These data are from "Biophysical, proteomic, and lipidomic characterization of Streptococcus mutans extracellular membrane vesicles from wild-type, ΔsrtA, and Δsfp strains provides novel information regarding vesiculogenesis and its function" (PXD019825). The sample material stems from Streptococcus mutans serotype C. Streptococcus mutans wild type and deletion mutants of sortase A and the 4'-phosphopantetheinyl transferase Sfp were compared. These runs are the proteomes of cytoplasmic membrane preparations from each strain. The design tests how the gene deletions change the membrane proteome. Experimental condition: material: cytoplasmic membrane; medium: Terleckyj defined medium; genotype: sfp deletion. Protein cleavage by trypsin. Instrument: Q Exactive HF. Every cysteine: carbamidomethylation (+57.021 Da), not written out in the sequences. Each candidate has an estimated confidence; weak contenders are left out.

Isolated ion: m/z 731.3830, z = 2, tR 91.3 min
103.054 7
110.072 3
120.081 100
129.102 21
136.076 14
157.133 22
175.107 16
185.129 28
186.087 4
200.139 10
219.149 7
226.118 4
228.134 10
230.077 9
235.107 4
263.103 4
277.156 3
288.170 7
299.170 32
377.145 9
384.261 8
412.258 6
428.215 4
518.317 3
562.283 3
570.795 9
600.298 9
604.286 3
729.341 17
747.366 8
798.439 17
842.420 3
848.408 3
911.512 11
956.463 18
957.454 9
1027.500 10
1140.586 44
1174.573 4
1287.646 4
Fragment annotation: {"175.107": "y2 +VG", "185.129": "b2 +IA", "299.170": "b3 +N", "412.258": "b4 +I", "798.439": "b7 +EKE", "911.512": "b8 +I", "1140.586": "b10 +ND", "570.795": "b10(2+)", "1287.646": "b11 +F", "562.283": "b10-NH3(2+)", "157.133": "a2", "384.261": "a4", "186.087": "internal AN", "200.139": "internal NI-CO", "228.134": "internal NI", "230.077": "internal ND", "235.107": "internal DF-CO", "263.103": "internal DF", "377.145": "internal NDF", "428.215": "internal ANIE", "120.081": "imm(F)"}
Putative peptide: IANIEKEINDFVG
Estimated probability: 0.99
Mods: none
Formula: C65H104N16O22
Monoisotopic mass: 1460.7511 Da
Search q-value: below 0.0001
From protein: Phosphoglucomutase (IGS65_002860, A0AAX1K4R5)
Protein positions: 559-571
Measured neutral mass: 1460.751 Da
Order taken from the database: I1-A2, E5-E7, N9-D10, V12-G13